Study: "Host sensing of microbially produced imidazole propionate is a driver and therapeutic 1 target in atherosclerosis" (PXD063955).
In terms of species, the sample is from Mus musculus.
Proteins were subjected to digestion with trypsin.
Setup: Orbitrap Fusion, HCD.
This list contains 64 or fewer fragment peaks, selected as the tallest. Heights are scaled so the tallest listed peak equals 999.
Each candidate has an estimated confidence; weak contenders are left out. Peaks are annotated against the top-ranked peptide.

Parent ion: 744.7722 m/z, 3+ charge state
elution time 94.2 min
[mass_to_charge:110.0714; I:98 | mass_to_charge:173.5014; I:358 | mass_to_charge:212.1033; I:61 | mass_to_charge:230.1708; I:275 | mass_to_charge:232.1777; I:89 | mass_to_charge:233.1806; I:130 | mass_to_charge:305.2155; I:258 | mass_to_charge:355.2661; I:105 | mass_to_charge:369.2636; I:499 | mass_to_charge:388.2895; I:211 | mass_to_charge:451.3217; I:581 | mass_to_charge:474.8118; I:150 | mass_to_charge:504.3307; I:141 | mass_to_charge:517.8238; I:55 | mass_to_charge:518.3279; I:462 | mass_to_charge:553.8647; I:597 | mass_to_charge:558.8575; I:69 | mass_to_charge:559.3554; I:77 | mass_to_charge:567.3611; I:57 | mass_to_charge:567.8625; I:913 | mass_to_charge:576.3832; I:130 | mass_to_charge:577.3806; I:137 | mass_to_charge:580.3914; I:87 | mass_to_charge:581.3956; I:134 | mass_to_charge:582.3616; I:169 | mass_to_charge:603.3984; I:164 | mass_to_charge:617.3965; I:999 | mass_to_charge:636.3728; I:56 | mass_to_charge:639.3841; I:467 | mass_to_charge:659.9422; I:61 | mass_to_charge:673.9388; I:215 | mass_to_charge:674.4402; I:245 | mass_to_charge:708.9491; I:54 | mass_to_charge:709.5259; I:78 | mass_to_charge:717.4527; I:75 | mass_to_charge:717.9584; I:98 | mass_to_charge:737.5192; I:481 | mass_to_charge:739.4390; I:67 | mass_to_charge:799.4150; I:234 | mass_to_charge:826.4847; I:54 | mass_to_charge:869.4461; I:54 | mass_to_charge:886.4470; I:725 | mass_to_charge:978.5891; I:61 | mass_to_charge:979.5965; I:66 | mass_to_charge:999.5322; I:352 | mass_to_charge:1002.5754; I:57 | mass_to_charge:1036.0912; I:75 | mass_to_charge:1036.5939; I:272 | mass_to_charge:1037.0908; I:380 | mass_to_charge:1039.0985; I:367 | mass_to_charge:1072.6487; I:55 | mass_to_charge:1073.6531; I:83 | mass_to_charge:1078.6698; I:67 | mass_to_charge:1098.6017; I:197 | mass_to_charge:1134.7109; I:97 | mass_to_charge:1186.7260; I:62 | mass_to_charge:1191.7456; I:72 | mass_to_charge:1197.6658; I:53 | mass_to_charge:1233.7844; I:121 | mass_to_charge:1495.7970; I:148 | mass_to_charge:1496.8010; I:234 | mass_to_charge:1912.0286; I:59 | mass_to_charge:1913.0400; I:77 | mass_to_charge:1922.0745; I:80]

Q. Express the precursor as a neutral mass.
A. 2231.295 Da, where the mass equals 3 times (m/z − 1.00728).

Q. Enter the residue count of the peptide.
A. It has 12 residues.

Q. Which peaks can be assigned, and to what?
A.
451.3217 → y1 +K[TMTpro]
582.3616 → y2 +M
639.3841 → y3 +G
799.4150 → y4 +C[Carbamidomethyl]
886.4470 → y5 +S
999.5322 → y6 +I
1098.6017 → y7 +V
1197.6658 → y8 +V
1495.7970 → y11 +PNS
737.5192 → b1 +[TMTpro]-K[TMTpro]
369.2636 → b1^2+
474.8118 → b3^2+ +PN
518.3279 → b4^2+ +S
1134.7109 → b5 +V
567.8625 → b5^2+
1233.7844 → b6 +V
617.3965 → b6^2+
673.9388 → b7^2+ +I
717.4527 → b8^2+ +S
558.8575 → b5-H2O^2+
709.5259 → a1
212.1033 → int(PN)
305.2155 → cleaved tag
559.3554 → b5-H2O^2+ 13C
674.4402 → b7^2+ 13C
717.9584 → b8^2+ 13C
1496.8010 → y11 13C

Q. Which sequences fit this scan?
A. [TMTpro]-K[TMTpro]PNSVVISC[Carbamidomethyl]GMK[TMTpro]
Match probability: 0.99

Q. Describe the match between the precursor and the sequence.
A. With a calculated m/z of 744.7723, the error comes to -0.2 ppm.

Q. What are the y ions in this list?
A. y1, y2, y3, y4, y5, y6, y7, y8 and y11.

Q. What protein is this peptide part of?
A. Developmentally-regulated GTP-binding protein 2 (Drg2, Q9QXB9), residues 262 to 273.